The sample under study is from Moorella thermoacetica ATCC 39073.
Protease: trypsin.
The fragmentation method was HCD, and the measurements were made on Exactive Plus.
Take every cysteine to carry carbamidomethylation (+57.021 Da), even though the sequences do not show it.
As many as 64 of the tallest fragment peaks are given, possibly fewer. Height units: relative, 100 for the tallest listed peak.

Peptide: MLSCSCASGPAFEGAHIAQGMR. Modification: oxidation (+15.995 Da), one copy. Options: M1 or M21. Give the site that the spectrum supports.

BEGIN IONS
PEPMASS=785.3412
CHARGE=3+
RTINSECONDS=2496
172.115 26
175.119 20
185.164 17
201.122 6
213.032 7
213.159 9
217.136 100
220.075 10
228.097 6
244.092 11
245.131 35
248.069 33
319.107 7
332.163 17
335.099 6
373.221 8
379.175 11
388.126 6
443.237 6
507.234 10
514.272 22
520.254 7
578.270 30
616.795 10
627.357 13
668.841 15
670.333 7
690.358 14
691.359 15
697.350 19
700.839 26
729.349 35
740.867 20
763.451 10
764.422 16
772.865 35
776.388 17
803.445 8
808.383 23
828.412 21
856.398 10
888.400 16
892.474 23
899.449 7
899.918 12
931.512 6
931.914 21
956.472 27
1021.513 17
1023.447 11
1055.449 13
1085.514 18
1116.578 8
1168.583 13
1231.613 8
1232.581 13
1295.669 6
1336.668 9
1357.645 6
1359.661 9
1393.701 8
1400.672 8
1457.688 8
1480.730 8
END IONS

The site is M21, and the peptide is written MLSCSCASGPAFEGAHIAQGM[Oxidation]R. Localization to M21 is in line with b2 at 245.131, y14(2+) at 729.349 and y15(2+) at 772.865; localization to M1 is not.

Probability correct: 99%
Fragment annotation: {"y1": 175.12, "y3": 379.18, "y4": 507.23, "y5": 578.27, "y6": 691.36, "y7": 828.41, "y8": 899.45, "y9": 956.47, "y10": 1085.51, "y11": 1232.58, "y11(2+)": 616.80, "y13": 1400.67, "y13(2+)": 700.84, "y14": 1457.69, "y14(2+)": 729.35, "y15(2+)": 772.87, "y16(2+)": 808.38, "y17(2+)": 888.40, "y18(2+)": 931.91, "y20(2+)": 1055.45, "b2": 245.13, "b3": 332.16, "y4-CH4SO": 443.24, "y5-CH4SO": 514.27, "y6-CH4SO": 627.36, "y9-CH4SO": 892.47, "y10-CH4SO": 1021.51, "y11-CH4SO": 1168.58, "y13-CH4SO": 1336.67, "y13-CH4SO(2+)": 668.84, "y14-CH4SO": 1393.70, "y14-CH4SO(2+)": 697.35, "y15-CH4SO": 1480.73, "y15-CH4SO(2+)": 740.87, "y16-CH4SO(2+)": 776.39, "y17-CH4SO(2+)": 856.40, "y18-CH4SO(2+)": 899.92, "y20-CH4SO(2+)": 1023.45, "a2": 217.14, "int LS": 201.12, "int SC-CO": 220.08, "int SC": 248.07, "int SCA": 319.11, "int SCS": 335.10}